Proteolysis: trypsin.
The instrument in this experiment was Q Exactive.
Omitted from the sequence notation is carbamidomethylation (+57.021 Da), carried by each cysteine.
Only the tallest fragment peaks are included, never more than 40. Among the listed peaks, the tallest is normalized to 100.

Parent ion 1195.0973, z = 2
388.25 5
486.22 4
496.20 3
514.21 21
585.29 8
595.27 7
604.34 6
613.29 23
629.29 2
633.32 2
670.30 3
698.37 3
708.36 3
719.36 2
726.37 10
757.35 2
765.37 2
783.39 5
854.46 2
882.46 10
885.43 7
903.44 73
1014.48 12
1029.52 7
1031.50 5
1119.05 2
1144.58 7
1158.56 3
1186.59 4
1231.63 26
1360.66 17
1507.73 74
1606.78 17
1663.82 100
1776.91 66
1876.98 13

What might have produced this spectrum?
PETGEVIGVFESLQPSDTDLGAK (confident)

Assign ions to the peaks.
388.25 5 y4
486.22 4 ?
496.20 3 b5-H2O
514.21 21 b5
585.29 8 a6
595.27 7 b6-H2O
604.34 6 y6
613.29 23 b6
629.29 2 ?
633.32 2 ?
670.30 3 ?
698.37 3 a7
708.36 3 b7-H2O
719.36 2 y7
726.37 10 b7
757.35 2 ?
765.37 2 b8-H2O
783.39 5 b8
854.46 2 a9
882.46 10 b9
885.43 7 y9-H2O
903.44 73 y9
1014.48 12 y10-NH3
1029.52 7 b10
1031.50 5 y10
1119.05 2 ?
1144.58 7 y11
1158.56 3 b11
1186.59 4 precursor-NH3++
1231.63 26 y12
1360.66 17 y13
1507.73 74 y14
1606.78 17 y15
1663.82 100 y16
1776.91 66 y17
1876.98 13 ?